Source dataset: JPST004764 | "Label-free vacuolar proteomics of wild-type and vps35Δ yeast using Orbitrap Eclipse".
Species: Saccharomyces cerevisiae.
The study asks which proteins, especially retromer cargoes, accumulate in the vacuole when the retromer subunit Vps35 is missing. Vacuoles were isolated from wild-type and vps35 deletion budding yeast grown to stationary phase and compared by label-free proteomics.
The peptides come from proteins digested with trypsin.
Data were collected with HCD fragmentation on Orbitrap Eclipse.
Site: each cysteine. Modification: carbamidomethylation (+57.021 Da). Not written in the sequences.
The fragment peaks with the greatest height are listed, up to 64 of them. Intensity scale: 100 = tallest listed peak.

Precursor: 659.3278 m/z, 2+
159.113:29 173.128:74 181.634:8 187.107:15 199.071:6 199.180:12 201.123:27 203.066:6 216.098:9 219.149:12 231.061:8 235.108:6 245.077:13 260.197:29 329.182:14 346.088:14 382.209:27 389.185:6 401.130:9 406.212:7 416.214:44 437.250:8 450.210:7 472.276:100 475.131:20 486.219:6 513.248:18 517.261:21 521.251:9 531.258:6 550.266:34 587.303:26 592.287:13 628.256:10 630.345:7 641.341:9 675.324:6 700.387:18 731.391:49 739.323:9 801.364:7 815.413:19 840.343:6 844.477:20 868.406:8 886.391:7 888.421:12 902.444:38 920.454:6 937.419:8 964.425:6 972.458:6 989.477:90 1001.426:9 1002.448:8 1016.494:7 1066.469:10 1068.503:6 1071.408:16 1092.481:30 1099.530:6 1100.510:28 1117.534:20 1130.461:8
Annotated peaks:
- a2, 173.13
- b2, 201.12
- internal SD, 203.07
- internal QS, 216.10
- y2, 260.20
- b3, 329.18
- b4, 416.21
- y4, 472.28
- b5-NH3, 486.22
- y10-H2O²⁺, 550.27
- y5, 587.30
- y6, 700.39
- y7, 815.41
- y8, 902.44
- y9-NH3, 972.46
- y9, 989.48
- y10-H2O, 1099.53
- y10-NH3, 1100.51
- y10, 1117.53
Top candidate: SLQSSDIDPDLK
Assignment confidence: 0.99
Elemental formula: C55H92N14O23
Bonds covered: 8 of 11
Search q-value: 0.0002
Protein match: V-type proton ATPase subunit d (VMA6, P32366)
Position in protein: 227-238
Protein's organism: Saccharomyces cerevisiae
Observed mass: 1316.641 Da
Cleavage: one end was not made by the enzyme